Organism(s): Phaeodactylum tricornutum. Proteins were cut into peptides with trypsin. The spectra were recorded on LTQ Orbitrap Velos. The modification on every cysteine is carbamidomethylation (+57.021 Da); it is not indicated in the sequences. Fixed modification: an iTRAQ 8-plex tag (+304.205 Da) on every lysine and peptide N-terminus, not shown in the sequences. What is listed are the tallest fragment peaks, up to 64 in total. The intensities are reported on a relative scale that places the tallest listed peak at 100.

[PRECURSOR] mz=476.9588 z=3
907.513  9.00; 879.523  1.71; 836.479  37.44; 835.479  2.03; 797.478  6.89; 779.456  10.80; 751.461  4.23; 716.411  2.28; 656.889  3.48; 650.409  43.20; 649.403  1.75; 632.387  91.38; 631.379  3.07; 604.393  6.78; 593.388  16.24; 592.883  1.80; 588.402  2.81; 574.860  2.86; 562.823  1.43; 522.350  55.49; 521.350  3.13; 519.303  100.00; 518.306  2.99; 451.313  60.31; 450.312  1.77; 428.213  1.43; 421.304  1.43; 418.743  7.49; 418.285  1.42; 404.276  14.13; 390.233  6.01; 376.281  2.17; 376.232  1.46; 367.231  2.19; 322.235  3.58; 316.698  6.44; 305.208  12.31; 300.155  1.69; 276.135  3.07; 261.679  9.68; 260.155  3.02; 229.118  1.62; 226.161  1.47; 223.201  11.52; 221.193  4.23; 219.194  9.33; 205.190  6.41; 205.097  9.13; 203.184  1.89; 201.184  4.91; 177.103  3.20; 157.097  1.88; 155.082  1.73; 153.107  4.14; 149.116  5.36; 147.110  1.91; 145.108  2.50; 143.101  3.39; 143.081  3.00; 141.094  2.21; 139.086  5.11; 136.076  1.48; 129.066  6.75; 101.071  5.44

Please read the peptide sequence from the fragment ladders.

The precursor at m/z 476.9588 with charge 3+ has a neutral mass of 1427.855 Da.

With water plus a proton (19.018) as the starting point, the y ladder from the C-terminus reads:
y1 451.313: +432.295 = K(+304.21)
y2 522.350: +71.037 = A
y3 593.388: +71.038 = A
y4 650.409: +57.021 = G
y5 797.478: +147.069 = F
Remaining mass between the last y ion and MH+: 631.38 = a gap of unknown composition

b ladder, starting at 1.007 for a proton, read from the N-terminus:
b1 404.276: +403.269 = V with the terminal +304.21
b2 519.303: +115.027 = D
b3 632.387: +113.084 = L/I
b4 779.456: +147.069 = F
b5 836.479: +57.023 = G
b6 907.513: +71.034 = A
Going from the last b ion to the whole peptide (MH+ minus water): 503.34 = a gap, perhaps A + K(+304.21)

VDLFGAAK matches; calculated mass 1427.860 Da. The ladders do not distinguish L from I.

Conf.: 99%
Matched peaks: 451.313 -> y1, 226.161 -> y1++, 522.350 -> y2, 261.679 -> y2++, 593.388 -> y3, 650.409 -> y4, 797.478 -> y5, 404.276 -> b1, 519.303 -> b2, 632.387 -> b3, 779.456 -> b4, 836.479 -> b5, 907.513 -> b6, 376.281 -> a1, 604.393 -> a3, 751.461 -> a4, 879.523 -> a6, 101.071 -> int. GA-CO, 129.066 -> int. GA, 143.081 -> int. AA, 205.097 -> int. FG, 229.118 -> int. DL, 305.208 -> cleaved tag